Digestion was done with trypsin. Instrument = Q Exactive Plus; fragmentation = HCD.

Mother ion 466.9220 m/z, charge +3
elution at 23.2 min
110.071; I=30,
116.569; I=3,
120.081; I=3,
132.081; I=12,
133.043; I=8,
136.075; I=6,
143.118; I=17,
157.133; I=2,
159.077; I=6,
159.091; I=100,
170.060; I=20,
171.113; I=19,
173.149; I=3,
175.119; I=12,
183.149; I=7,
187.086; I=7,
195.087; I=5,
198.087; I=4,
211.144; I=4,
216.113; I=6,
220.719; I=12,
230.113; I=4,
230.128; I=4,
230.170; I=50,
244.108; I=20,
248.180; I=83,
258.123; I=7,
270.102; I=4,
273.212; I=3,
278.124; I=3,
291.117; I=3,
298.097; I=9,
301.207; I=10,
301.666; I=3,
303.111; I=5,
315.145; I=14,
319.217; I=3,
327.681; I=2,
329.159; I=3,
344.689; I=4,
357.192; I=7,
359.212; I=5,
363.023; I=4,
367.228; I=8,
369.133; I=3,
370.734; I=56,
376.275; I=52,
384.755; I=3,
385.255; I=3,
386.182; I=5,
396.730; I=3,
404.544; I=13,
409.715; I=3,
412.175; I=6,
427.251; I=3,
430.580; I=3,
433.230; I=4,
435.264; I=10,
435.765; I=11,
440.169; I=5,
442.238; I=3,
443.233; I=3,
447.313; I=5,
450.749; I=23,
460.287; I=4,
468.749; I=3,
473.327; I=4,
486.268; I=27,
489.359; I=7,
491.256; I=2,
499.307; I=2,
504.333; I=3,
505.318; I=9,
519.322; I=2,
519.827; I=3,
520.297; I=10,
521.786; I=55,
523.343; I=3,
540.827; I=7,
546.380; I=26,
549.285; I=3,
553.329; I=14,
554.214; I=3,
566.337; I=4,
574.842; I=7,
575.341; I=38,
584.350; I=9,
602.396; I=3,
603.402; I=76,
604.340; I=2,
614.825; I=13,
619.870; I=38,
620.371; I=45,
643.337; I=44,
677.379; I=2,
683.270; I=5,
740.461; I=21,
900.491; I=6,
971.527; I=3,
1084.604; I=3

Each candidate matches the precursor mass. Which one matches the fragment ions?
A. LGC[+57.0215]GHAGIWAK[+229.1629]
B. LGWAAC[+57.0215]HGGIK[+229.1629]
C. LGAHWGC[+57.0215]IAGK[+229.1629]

B

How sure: 99%
Matched peaks: 110.071 immonium H; 133.043 immonium C(cam); 143.118 a2+; 159.091 immonium W; 171.113 b2+; 195.087 int HG; 216.113 int GW-CO; 230.128 int WA-CO; 230.170 whole tag; 244.108 int GW; 258.123 int WA; 270.102 int C[+57.0215]H-CO; 298.097 int C[+57.0215]H; 303.111 int AAC[+57.0215]; 315.145 int GWA; 329.159 int WAA; 357.192 b3+; 369.133 int AC[+57.0215]H; 370.734 y5++; 376.275 y1+; 386.182 int GWAA; 440.169 int AAC[+57.0215]H; 442.238 y6-NH3++; 450.749 y6++; 486.268 y7++; 489.359 y2+; 521.786 y8++; 546.380 y3+; 603.402 y4+; 614.825 y9++; 643.337 y10++; 740.461 y5+; 900.491 y6+; 971.527 y7+